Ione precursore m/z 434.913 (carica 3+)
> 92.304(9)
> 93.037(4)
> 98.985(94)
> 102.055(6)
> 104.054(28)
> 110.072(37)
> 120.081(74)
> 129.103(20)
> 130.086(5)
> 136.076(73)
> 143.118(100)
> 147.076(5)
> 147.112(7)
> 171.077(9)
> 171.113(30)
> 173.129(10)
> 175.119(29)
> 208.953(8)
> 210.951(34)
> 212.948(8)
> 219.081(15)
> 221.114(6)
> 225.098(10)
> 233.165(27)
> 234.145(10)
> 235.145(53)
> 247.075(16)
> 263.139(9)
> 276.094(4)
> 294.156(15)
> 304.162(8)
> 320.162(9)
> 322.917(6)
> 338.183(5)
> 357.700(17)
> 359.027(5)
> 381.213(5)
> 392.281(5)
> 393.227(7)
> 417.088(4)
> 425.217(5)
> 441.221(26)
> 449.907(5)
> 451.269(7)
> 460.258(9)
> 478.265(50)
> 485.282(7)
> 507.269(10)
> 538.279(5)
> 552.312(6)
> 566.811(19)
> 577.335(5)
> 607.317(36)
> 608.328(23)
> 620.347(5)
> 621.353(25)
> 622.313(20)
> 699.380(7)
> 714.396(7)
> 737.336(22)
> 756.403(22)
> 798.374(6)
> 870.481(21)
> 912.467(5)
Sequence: AVYVGVHVPFSK
Confidence in the match: 99%
PTMs: none | Chemical formula: C63H95N15O15 | Calculated mass: 1301.7132 Da | Intensity explained: 50% | Bonds covered: 9 of 11 | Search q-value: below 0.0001 | Residues whose order the peaks leave open: A1-V2, G5-V6
Ions assigned: 110.072 is Imm-H | 120.081 is Imm-F | 129.103 is y1-H2O | 130.086 is y1-NH3 | 136.076 is Imm-Y | 143.118 is a2 | 147.112 is y1 | 171.113 is b2 | 234.145 is y2 | 235.145 is int(VY-CO) | 263.139 is int(VY) | 294.156 is int(GVH) | 320.162 is int(YVG) | 357.700 is y6 2+ | 381.213 is y3 | 393.227 is int(VGVH) | 460.258 is y4-H2O | 478.265 is y4 | 485.282 is y9 2+ | 566.811 is y10 2+ | 577.335 is y5 | 714.396 is y6 | 870.481 is y8

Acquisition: The specimen is from Mus musculus. Sample details: strain: EMT6; tumor type: breast cancer; extract: membrane-enriched fraction. Peptides were generated by digestion with trypsin. Instrument: Q Exactive (fragmentation by HCD).